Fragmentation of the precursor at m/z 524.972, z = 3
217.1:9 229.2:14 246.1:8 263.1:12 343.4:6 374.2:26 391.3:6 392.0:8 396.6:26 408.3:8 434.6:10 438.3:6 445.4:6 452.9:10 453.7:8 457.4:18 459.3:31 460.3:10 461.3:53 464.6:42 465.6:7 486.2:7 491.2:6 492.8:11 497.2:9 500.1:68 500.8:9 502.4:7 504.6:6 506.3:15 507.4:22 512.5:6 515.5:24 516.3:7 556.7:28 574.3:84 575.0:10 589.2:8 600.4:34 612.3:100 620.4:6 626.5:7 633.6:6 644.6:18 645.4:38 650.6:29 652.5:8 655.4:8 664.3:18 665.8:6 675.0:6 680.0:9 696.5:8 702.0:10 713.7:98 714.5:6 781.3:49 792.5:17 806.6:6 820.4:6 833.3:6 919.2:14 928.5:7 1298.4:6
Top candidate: DVKPIVEFALSQVK (confidence 0.99)
Modified residues: none | Protein match: Protein disulfide isomerase-like 2-3 (PDIL2-3, Q67UF5) | Position in protein: 122-135 | Precursor neutral mass: 1571.894 Da | Order not shown by the fragments: D1-V2, P4-V6
Annotated peaks:
- y2-NH3, 229.2
- y2, 246.1
- b3, 343.4
- y3, 374.2
- b7^2+, 391.3
- y7^2+, 396.6
- y4, 461.3
- b8^2+, 464.6
- b9-H2O^2+, 491.2
- b9^2+, 500.1
- b10^2+, 556.7
- y5, 574.3
- b11^2+, 600.4
- y6, 645.4
- b6, 652.5
- b12-H2O^2+, 655.4
- b12^2+, 664.3
- y12^2+, 680.0
- b13^2+, 713.7
- y7, 792.5
- b8, 928.5

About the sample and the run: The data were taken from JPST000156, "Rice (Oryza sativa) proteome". The sample originates from Oryza sativa. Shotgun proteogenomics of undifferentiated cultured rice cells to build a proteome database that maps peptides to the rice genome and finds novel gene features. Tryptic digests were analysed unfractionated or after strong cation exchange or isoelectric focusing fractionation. Experimental condition: material: undifferentiated cultured cells; extract: tryptic digest; fraction: IEF fraction 4. Proteins were proteolysed with trypsin. Instrument: LTQ Orbitrap. MS2 resolution: low (0.5 m/z tolerance).